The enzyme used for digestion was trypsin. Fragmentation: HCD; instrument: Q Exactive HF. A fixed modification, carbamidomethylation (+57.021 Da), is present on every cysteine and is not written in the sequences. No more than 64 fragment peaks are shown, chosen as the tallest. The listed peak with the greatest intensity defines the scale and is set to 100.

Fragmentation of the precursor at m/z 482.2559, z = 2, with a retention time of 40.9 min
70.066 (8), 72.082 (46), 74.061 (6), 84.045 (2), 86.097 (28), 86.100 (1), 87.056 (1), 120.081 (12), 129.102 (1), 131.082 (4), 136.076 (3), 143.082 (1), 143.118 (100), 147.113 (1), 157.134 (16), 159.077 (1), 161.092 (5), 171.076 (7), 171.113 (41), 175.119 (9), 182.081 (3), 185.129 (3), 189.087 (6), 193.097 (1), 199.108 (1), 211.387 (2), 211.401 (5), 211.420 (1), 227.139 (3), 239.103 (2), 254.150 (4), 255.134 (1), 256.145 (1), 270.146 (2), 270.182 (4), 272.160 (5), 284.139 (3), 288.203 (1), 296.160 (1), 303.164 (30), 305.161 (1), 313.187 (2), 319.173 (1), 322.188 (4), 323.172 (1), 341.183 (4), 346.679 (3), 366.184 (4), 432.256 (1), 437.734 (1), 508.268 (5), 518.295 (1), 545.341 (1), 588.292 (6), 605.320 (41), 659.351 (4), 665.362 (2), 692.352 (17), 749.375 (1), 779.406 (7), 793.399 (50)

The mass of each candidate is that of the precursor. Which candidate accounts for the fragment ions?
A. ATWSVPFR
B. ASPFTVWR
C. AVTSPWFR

Candidate C, AVTSPWFR. Matched b and y ions stand at 2 for A, 2 for B and 10 for C.

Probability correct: 0.99
Ions assigned: [(70.066, "imm. P"), (72.082, "imm. V"), (74.061, "imm. T"), (120.081, "imm. F"), (143.118, "a2"), (161.092, "TS-CO internal"), (171.076, "TS-H2O internal"), (171.113, "b2"), (175.119, "y1"), (189.087, "TS internal"), (254.150, "b3-H2O"), (256.145, "PW-CO internal"), (272.160, "b3"), (284.139, "PW internal"), (303.164, "y4(2+)"), (305.161, "y2-NH3"), (322.188, "y2"), (341.183, "b4-H2O"), (346.679, "y5(2+)"), (437.734, "y7-H2O(2+)"), (508.268, "y3"), (588.292, "y4-NH3"), (605.320, "y4"), (692.352, "y5"), (793.399, "y6")]